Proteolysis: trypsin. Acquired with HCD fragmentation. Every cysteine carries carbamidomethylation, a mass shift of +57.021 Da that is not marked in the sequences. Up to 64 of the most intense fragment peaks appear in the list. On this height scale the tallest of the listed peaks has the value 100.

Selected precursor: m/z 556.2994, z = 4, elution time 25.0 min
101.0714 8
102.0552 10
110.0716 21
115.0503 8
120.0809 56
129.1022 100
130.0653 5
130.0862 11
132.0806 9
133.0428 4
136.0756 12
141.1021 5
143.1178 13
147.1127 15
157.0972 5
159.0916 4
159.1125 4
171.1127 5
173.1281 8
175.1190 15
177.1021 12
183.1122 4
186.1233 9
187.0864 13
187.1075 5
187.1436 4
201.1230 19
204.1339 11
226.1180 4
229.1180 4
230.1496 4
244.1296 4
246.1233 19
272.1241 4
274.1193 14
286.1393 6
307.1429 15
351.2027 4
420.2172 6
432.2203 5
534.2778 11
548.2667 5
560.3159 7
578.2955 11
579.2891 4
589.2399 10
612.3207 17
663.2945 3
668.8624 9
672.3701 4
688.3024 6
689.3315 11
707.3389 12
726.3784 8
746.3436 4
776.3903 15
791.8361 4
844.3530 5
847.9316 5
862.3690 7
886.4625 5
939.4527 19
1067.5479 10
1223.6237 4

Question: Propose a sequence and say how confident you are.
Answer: TKGLQSGVDIGVKYSEKQER - very strong, 99%

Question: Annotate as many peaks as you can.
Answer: 939.4527: y7, 612.3207: y10^2, 175.1190: y1, 776.3903: y6, 136.0756: immonium Y, 534.2778: y8^2, 1067.5479: y8, 102.0552: immonium E, 668.8624: y11^2, 726.3784: y12^2, 101.0714: immonium Q, 560.3159: y4, 286.1393: internal DIG, 847.9316: y15^2, 432.2203: y3, 886.4625: b9, 226.1180: internal SGV-H2O, 672.3701: b7, 244.1296: internal SGV, 230.1496: b2, 272.1241: internal GVD

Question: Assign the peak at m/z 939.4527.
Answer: The peak at m/z 939.4527 is the ion y7, which here means the last 7 residues (YSEKQER), charge 1+.

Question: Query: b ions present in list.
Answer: b2, b7 and b9.